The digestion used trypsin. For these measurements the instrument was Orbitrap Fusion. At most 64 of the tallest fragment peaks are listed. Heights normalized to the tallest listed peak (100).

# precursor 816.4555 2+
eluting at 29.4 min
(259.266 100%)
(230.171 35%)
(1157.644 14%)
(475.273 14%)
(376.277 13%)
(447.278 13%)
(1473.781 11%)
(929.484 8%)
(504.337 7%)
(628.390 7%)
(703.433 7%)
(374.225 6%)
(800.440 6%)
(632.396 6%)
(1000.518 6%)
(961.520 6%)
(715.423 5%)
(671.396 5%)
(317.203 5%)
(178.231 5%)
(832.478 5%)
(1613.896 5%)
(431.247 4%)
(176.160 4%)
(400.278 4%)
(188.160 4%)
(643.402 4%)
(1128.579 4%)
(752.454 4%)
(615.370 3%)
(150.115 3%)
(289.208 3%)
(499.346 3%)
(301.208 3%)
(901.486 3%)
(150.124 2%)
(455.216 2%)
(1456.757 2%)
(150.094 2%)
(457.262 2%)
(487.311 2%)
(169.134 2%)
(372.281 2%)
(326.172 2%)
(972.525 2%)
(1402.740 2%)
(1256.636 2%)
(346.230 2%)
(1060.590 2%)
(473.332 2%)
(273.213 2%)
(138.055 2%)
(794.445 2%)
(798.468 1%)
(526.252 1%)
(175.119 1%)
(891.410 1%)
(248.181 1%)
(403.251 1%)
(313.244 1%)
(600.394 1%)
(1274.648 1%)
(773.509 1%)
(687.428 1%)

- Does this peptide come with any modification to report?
  Yes, list a TMT 6/10/11-plex tag on the N-terminus and a TMT 6/10/11-plex tag on K11.

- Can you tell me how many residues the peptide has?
  The peptide is 11 residues long.

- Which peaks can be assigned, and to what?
  376.277 y1 +K[+229.1629]
504.337 y2 +Q
632.396 y3 +Q
703.433 y4 +A
832.478 y5 +E
961.520 y6 +E
1060.590 y7 +V
1157.644 y8 +P
317.203 b1 +[+229.1629]-S
374.225 b2 +G
475.273 b3 +T
671.396 b5 +PV
800.440 b6 +E
929.484 b7 +E
1000.518 b8 +A
1128.579 b9 +Q
1256.636 b10 +Q
487.311 y2-17
615.370 y3-17
457.262 b3-18
289.208 a1
346.230 a2
447.278 a3
643.402 a5
901.486 a7
972.525 a8
326.172 internal PVE
455.216 internal PVEE
526.252 internal PVEEA
230.171 tag ion

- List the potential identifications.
  [+229.1629]-SGTPVEEAQQK[+229.1629]
Conf.: 99%
Other contenders: none

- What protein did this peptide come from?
  Cyclic di-AMP synthase CdaA (cdaA, Q45589), residues 101 to 111.